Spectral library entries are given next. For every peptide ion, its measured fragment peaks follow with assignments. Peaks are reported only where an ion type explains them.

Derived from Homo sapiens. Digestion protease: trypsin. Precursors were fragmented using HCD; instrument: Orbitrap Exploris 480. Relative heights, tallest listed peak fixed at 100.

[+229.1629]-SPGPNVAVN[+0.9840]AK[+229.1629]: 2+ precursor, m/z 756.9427
230.170 ... 95 (cleaved tag)
289.208 ... 19 (a1)
317.201 ... 39 (b1)
376.274 ... 17 (y1)
447.313 ... 100 (y2)
562.342 ... 48 (y3)
661.407 ... 16 (y4)
732.452 ... 16 (y5)
831.514 ... 12 (y6)
852.484 ... 15 (b7)
1066.572 ... 25 (b9)
1196.689 ... 10 (y10)
Conf.: 99%

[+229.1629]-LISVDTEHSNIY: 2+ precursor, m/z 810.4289
110.071 ... 100 (imm. H)
136.076 ... 8 (imm. Y)
202.081 ... 7 (int SN)
225.098 ... 7 (int HS)
230.170 ... 54 (cleaved tag)
315.260 ... 11 (a1)
339.139 ... 6 (int HSN)
343.253 ... 20 (b1)
456.339 ... 13 (b2)
543.370 ... 8 (b3)
562.811 ... 33 (b8++)
597.323 ... 15 (b9-H2O++)
606.326 ... 17 (b9++)
654.349 ... 6 (b10-H2O++)
654.832 ... 18 (b10-NH3++)
663.348 ... 14 (b10++)
757.466 ... 42 (b5)
858.509 ... 15 (b6)
959.554 ... 9 (a7)
969.542 ... 9 (b7-H2O)
987.555 ... 70 (b7)
Conf.: 99%

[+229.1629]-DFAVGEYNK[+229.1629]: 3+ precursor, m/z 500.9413
120.081 ... 5 (imm. F)
136.076 ... 87 (imm. Y)
159.076 ... 5 (int GE-CO)
187.071 ... 11 (int GE)
230.170 ... 51 (cleaved tag)
318.682 ... 2 (y3-NH3++)
345.198 ... 19 (b1)
376.275 ... 46 (y1)
464.269 ... 10 (a2)
473.292 ... 16 (y2-NH3)
490.318 ... 63 (y2)
492.264 ... 40 (b2)
535.306 ... 17 (a3)
563.302 ... 100 (b3)
634.378 ... 9 (a4)
635.371 ... 3 (y3-H2O)
636.357 ... 5 (y3-NH3)
653.382 ... 28 (y3)
662.369 ... 24 (b4)
719.391 ... 39 (b5)
782.421 ... 3 (y4)
820.439 ... 12 (a6)
839.445 ... 9 (y5)
848.433 ... 24 (b6)
Conf.: 99%

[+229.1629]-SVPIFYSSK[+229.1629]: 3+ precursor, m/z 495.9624
120.081 ... 98 (imm. F)
136.076 ... 100 (imm. Y)
230.170 ... 78 (cleaved tag)
317.202 ... 9 (b1)
376.276 ... 51 (y1)
388.277 ... 14 (a2)
416.272 ... 81 (b2)
463.307 ... 45 (y2)
513.322 ... 11 (b3)
550.339 ... 56 (y3)
598.414 ... 18 (a4)
626.403 ... 62 (b4)
713.401 ... 17 (y4)
745.479 ... 17 (a5)
773.469 ... 19 (b5)
Conf.: 99%